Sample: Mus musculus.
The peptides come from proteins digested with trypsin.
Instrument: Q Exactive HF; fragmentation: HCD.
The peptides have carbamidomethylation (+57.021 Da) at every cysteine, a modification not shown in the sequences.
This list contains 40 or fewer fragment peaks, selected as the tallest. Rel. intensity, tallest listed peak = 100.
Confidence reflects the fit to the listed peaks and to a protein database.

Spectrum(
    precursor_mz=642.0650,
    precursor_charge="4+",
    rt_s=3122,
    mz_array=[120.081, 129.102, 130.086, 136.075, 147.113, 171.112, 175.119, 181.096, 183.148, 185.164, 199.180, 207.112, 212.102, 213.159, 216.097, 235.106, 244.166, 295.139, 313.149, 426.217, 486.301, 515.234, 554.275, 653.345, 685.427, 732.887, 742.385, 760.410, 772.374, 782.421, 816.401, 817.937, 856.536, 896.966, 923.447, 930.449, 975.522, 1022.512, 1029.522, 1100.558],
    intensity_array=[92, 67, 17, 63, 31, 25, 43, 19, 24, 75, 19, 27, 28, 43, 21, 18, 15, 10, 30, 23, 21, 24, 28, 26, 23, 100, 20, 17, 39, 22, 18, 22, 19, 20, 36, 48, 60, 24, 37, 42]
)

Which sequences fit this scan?
KKDSETSFVPTNMAVNYVQHNR (prob. 0.99)

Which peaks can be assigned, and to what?
imm. F = 120.081, b2++ = 129.102, imm. Y = 136.075, AV internal = 171.112, y1+ = 175.119, SF-CO internal = 207.112, TN internal = 216.097, SF internal = 235.106, PTN-H2O internal = 295.139, PTN internal = 313.149, y3+ = 426.217, y4+ = 554.275, y5+ = 653.345, y13++ = 772.374, y6+ = 816.401, b8+ = 923.447, y7+ = 930.449, b9+ = 1022.512, y8+ = 1029.522, y9+ = 1100.558